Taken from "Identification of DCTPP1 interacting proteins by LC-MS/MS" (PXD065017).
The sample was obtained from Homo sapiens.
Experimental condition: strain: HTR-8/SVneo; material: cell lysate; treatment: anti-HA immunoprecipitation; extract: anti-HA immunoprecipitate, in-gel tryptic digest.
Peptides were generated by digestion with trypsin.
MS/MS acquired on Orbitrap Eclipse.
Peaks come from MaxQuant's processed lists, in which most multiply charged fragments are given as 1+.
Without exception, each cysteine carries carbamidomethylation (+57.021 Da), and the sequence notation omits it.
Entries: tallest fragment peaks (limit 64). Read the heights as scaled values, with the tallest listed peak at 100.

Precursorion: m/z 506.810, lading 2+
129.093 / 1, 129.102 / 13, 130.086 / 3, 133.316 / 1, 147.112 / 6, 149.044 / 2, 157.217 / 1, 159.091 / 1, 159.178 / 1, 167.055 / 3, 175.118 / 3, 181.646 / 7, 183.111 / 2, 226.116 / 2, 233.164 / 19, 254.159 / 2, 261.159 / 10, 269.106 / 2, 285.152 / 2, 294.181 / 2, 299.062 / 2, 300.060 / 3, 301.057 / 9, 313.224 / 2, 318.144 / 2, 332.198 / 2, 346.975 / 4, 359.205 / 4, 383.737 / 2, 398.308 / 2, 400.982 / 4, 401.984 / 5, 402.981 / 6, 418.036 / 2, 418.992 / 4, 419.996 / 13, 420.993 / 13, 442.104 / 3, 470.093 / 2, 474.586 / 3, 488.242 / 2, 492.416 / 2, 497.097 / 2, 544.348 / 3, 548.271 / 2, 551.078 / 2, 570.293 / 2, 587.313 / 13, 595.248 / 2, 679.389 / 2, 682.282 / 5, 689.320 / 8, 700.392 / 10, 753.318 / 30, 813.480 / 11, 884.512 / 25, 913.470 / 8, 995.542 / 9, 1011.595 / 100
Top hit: KALIVEPSR
Match confidence: 99%
Mods: none
Share of listed intensity explained: 18%
Cleavages seen: 7 of 8
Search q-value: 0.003
Organism: Homo sapiens
Cleavage: one end was not made by the enzyme
Order not fixed by the main ion series: P7-S8
Marked peaks: y1 = 175.118, y3 = 359.205, y4 = 488.242, y5 = 587.313, y6 = 700.392, y7 = 813.480, y8 = 884.512, b3 = 313.224, y5-NH3 = 570.293, y5-H2O^2 = 285.152, b2-NH3 = 183.111